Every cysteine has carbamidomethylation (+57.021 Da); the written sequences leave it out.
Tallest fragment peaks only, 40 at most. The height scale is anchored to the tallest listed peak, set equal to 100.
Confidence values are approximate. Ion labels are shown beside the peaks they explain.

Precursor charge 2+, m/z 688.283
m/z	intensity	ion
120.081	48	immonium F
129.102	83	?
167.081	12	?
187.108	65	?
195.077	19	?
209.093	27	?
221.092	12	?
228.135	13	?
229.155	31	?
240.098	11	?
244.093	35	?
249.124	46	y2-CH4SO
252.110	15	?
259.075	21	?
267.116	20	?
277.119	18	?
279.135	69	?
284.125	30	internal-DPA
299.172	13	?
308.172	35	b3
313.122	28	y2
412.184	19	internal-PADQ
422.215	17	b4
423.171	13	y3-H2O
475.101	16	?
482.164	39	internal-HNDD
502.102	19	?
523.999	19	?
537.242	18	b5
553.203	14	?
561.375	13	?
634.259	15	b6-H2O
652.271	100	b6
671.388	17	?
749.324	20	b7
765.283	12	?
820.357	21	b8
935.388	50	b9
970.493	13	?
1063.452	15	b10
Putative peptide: VAHNDDPADQM[Oxidation]F, high
Formula: C57H82N16O22S
Calculated mass: 1374.5510 Da
Cleavages seen: 8 of 11
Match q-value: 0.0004
Taxon: Caenorhabditis elegans
Order taken from the database: V1-H3, M11-F12

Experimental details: In terms of species, the sample is from Caenorhabditis elegans. Sample conditions: strain: syp-4::ha(ie29); gfp::cosa-1(meIs8); genotype: HA-tagged SYP-4, GFP-tagged COSA-1; material: meiotic nuclei from germline; time: young adult (48 hours after L1); medium: peptone-enriched nematode growth medium with E. coli OP50; treatment: bait: anti-HA antibody (SYP-4::HA); extract: anti-HA immunoprecipitation, in-gel digestion. Enzyme: chymotrypsin.